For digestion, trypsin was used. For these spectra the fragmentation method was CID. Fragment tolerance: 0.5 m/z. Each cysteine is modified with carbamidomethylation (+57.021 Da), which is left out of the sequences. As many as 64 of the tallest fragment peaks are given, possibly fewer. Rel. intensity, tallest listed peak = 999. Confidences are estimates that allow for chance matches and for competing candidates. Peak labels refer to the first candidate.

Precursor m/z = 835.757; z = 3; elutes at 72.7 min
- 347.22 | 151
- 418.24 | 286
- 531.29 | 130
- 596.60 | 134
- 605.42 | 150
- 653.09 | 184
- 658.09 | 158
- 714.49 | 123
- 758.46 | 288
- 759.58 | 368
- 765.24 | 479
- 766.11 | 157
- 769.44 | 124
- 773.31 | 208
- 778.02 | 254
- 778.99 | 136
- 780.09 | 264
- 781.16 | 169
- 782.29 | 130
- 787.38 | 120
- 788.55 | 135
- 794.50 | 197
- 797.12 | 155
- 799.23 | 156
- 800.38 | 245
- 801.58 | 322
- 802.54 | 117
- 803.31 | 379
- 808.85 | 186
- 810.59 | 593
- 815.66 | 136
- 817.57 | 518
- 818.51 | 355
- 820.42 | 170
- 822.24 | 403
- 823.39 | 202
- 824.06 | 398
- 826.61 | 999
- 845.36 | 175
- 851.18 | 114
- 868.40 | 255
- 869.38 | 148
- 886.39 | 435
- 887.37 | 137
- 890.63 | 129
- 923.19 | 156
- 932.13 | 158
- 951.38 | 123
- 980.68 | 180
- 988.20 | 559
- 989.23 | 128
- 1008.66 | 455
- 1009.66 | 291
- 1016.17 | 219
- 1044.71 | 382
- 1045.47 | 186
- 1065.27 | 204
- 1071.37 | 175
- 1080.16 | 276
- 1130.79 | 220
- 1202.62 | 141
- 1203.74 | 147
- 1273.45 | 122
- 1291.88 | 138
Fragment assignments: 347.22: y3; 418.24: y4; 531.29: y5; 769.44: b9-18; 787.38: b9; 788.55: b16^2+; 800.38: y8-17; 810.59: y15^2+; 817.57: y8; 868.40: b10-18; 869.38: b10-18 iso1; 886.39: b10; 887.37: b10 iso1; 932.13: y18^2+; 988.20: b20^2+; 1044.71: b21^2+; 1080.16: b22^2+; 1130.79: b23^2+ or b12; 1203.74: y24^2+
Leading candidate: VATNAADGSVPFSEQTISQALATAR
Reliability: good
Runners-up: none close
Modified residues: none; Formula: C106H173N31O39; Cleavages seen: 9 of 24; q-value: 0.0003; Order not shown by the fragments: A2-D7, G8-S9, P11-T16, S18-A20, T23-R25